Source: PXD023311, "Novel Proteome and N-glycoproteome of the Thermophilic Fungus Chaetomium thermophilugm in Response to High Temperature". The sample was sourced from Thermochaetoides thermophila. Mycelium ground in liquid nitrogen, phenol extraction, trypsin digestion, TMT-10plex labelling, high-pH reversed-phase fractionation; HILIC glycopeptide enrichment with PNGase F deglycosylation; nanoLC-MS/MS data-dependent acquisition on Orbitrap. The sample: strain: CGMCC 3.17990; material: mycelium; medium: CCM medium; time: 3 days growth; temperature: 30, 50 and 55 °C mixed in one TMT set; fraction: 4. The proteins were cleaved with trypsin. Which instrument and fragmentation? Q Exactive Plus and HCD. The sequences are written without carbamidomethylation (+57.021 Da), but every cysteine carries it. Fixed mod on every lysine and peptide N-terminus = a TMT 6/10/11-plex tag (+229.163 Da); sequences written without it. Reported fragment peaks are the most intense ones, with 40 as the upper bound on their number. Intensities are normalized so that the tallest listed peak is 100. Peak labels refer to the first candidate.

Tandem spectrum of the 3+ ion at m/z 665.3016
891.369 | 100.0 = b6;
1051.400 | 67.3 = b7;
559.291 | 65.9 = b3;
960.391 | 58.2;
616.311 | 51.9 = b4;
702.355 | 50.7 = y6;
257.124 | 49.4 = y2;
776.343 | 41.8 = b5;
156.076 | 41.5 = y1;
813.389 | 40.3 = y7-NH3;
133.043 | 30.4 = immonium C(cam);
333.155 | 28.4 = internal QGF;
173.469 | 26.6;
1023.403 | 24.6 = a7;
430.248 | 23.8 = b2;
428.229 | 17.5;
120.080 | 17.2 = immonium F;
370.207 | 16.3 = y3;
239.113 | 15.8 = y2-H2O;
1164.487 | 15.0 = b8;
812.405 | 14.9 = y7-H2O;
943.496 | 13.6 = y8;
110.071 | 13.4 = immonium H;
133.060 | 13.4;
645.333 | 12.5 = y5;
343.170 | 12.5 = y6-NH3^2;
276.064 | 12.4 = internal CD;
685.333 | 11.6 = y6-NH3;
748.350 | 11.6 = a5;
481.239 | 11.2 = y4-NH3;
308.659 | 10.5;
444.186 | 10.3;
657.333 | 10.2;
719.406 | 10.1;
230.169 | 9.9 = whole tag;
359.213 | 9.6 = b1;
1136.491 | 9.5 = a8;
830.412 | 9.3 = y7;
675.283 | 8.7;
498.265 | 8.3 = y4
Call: EAEGCDCLQGFQITH, high
Mods: only the fixed ones
Monoisotopic mass: 1992.8873 Da
Precursor error: -2.1 ppm
Explained intensity: 84%
Backbone bonds with an ion: 14 of 14
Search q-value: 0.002
Protein: Tubulin beta chain (CTHT_0041050, G0SA54)
Protein positions: 123-137
Species: Chaetomium thermophilum
Peptide ends: one end was not made by the enzyme